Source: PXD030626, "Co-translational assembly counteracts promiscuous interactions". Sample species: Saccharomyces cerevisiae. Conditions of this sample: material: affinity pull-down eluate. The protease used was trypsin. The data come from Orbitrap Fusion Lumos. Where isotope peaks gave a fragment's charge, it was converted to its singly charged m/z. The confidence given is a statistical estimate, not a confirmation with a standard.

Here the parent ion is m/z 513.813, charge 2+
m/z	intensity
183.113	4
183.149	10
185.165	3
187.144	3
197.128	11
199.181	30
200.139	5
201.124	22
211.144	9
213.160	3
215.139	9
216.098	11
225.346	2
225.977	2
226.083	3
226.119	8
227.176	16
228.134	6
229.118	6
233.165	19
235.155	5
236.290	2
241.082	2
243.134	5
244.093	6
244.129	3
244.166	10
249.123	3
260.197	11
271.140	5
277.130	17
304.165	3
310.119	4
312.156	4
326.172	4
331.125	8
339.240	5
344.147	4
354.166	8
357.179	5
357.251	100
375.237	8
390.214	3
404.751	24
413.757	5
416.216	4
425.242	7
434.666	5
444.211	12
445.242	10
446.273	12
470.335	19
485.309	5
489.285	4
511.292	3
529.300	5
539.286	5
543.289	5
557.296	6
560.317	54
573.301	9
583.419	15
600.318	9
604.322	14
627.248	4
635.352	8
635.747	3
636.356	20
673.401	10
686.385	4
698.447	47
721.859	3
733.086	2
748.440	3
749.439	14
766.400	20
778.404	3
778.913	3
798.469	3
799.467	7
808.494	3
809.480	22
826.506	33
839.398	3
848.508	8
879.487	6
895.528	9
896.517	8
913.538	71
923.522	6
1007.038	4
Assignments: b2-H2O 183.113 | internal LP-CO 183.149 | internal IL-CO 199.181 | b2 201.124 | internal LP 211.144 | internal SQ 216.098 | internal IL 227.176 | internal DI 229.118 | internal QD 244.093 | y2 260.197 | b3-NH3 312.156 | internal SQD 331.125 | y3-H2O 339.240 | internal QDI 357.179 | y3 357.251 | y7-H2O++ 404.751 | y7++ 413.757 | a4 416.216 | b4 444.211 | y4 470.335 | a5 529.300 | b5-H2O 539.286 | b5 557.296 | y5 583.419 | y6 698.447 | y7-H2O 808.494 | y7-NH3 809.480 | y7 826.506 | y8-H2O 895.528 | y8-NH3 896.517 | y8 913.538
Possible sequences:
1. LSQDILPLK	confident
Modifications: none
Calculated mass: 1025.6121 Da
Explained intensity: 55%
Bond coverage: 7 of 8
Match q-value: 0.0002
Protein match: THO complex subunit 2 (THO2, P53552)
Residues: 621-629
Observed mass: 1025.611 Da
Residues whose order the peaks leave open: L8-K9